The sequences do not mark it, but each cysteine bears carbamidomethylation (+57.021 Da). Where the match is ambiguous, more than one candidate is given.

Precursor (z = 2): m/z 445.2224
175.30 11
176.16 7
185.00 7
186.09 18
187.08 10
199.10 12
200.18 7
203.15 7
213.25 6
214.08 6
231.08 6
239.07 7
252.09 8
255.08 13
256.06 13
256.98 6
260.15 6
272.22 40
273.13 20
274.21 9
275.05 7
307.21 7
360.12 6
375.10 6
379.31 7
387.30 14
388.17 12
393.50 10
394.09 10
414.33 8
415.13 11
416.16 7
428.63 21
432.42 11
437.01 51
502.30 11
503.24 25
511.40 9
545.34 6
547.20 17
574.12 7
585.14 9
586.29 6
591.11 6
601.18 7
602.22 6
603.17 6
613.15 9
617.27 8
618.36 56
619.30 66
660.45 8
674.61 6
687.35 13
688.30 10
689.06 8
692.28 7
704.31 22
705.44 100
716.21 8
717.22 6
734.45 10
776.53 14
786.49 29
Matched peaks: 175.30 is y1 | 547.20 is y4 | 618.36 is y5 | 705.44 is y6 | 272.22 is b3 | 687.35 is y6-18 or a7
Proposed sequence: AISAENER
Confidence: 0.95
Elemental formula: C35H60N12O15
Calculated monoisotopic mass: 888.4301 Da
Intensity explained: 26%
Cleavages seen: 4 of 7

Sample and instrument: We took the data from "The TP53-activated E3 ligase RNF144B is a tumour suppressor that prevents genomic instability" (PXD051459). The sample originates from Mus musculus. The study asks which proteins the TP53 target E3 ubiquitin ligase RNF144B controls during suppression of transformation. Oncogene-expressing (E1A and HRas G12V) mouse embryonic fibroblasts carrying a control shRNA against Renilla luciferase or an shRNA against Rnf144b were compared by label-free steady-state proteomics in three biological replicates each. Proteolytic enzyme: trypsin. Instrument: Orbitrap Eclipse; fragmentation: HCD. Fragment tolerance: 0.5 m/z.